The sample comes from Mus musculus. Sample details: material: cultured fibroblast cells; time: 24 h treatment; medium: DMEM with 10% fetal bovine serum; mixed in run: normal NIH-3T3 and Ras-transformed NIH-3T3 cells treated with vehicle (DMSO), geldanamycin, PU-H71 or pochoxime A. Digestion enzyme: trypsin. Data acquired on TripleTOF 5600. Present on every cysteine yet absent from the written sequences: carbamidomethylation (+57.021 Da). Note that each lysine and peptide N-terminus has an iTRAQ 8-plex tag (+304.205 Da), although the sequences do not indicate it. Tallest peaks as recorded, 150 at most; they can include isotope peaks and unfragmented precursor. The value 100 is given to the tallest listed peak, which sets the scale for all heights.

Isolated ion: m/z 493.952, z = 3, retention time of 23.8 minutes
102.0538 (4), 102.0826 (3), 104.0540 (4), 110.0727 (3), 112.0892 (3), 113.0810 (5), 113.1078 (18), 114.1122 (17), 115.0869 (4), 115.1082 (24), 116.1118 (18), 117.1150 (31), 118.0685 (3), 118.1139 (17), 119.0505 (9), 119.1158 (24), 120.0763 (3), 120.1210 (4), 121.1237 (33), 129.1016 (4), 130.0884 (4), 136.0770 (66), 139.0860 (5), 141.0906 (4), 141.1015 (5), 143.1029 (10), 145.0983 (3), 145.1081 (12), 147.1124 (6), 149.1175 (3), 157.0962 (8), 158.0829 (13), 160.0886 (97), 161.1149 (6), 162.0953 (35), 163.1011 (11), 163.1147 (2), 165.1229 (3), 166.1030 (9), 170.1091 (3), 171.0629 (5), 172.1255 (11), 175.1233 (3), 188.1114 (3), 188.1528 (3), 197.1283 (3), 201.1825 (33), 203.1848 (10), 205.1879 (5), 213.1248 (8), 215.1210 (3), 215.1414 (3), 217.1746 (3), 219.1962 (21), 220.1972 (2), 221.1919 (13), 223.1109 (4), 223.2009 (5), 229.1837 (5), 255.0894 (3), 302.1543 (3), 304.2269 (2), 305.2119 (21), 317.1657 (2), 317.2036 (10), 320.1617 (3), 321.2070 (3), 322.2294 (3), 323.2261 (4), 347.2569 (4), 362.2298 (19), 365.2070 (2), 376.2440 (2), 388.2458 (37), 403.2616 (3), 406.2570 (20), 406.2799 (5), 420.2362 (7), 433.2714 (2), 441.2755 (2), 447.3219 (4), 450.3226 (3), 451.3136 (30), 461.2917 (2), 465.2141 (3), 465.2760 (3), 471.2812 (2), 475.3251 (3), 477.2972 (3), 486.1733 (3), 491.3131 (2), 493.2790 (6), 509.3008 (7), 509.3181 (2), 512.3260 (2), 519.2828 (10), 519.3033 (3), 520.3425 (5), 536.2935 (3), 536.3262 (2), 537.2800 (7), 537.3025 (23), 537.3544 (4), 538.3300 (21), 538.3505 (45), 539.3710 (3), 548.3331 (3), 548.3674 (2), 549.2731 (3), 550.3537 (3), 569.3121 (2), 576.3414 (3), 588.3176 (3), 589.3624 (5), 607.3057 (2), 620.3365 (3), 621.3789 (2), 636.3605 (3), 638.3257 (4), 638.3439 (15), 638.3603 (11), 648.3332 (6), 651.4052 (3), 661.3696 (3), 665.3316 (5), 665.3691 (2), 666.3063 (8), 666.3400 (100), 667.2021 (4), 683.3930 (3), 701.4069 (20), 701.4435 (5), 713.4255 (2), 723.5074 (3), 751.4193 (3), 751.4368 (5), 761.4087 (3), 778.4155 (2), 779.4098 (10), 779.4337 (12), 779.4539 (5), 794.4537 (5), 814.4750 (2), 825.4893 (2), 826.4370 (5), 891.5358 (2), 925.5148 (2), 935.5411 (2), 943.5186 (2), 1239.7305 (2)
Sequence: TMEIYSK
ID confidence: probable
Calculated mass: 1478.8264 Da; Intensity explained: 41%; Cleavages seen: 6 of 6; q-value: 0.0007; From protein: Replication factor C subunit 2 (Rfc2, Q9WUK4); Taxon: Mus musculus; Neutral mass: 1478.834 Da; Order not fixed by the main ion series: none
Peak annotations:
451.31 y(1) +K
538.35 y(2) +S
701.41 y(3) +Y
943.52 y(5) +EI
406.26 b(1) +T
537.30 b(2) +M
666.34 b(3) +E
779.43 b(4) +I
520.34 y(2)-H2O
683.39 y(3)-H2O
925.51 y(5)-H2O
519.28 b(2)-H2O
648.33 b(3)-H2O
761.41 b(4)-H2O
509.30 a(2)
638.34 a(3)
102.05 imm(E)
104.05 imm(M)
136.08 imm(Y)
305.21 tag ion
113.11 reporter ion
114.11 reporter ion
115.11 reporter ion
116.11 reporter ion
117.12 reporter ion
118.11 reporter ion
119.12 reporter ion
120.12 reporter ion